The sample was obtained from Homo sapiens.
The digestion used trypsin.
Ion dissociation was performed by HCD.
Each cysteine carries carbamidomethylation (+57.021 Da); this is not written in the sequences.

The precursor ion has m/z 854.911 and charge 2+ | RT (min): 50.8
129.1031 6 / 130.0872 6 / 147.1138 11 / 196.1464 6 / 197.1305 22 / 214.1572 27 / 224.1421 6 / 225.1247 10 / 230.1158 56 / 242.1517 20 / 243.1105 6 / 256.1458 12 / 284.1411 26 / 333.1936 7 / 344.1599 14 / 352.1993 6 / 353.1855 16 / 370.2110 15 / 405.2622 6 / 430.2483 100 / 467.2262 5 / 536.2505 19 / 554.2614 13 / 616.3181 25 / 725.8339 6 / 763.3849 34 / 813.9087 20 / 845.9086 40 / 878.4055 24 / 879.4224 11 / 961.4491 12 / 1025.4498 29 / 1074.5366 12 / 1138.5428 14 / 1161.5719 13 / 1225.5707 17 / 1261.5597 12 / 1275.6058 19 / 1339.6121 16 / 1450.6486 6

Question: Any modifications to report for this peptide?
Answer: Yes, the peptide has oxidation on M7.

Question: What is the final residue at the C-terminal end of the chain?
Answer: K, lysine.

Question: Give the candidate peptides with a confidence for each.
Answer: QLQNSLM(+15.99)DFGEPWK
Chance of being right: 0.99

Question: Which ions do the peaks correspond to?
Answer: 129.10 [y1-H2O], 130.09 [y1-NH3], 147.11 [y1], 214.16 [a2], 224.14 [b2-H2O], 225.12 [b2-NH3], 242.15 [b2], 243.11 [QN internal], 256.15 [PW-CO internal], 284.14 [PW internal], 333.19 [y2], 352.20 [b3-H2O], 353.19 [b3-NH3], 370.21 [b3], 430.25 [y3], 467.23 [b4-NH3], 554.26 [b5-NH3], 616.32 [y5], 725.83 [y12-NH3(2+)], 763.38 [y6], 845.91 [prec-H2O(2+)], 878.41 [y7], 961.45 [y8-CH4SO], 1025.45 [y8], 1074.54 [y9-CH4SO], 1138.54 [y9], 1161.57 [y10-CH4SO], 1225.57 [y10], 1261.56 [b11-H2O], 1275.61 [y11-CH4SO], 1339.61 [y11], 1450.65 [y12-NH3]

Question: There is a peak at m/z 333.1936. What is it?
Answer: The signal at m/z 333.1936 is annotated y2: the last 2 residues (WK), charge 1+.

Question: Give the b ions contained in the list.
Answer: b2 and b3.

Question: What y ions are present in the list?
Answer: y1, y2, y3, y5, y6, y7, y8, y9, y10 and y11.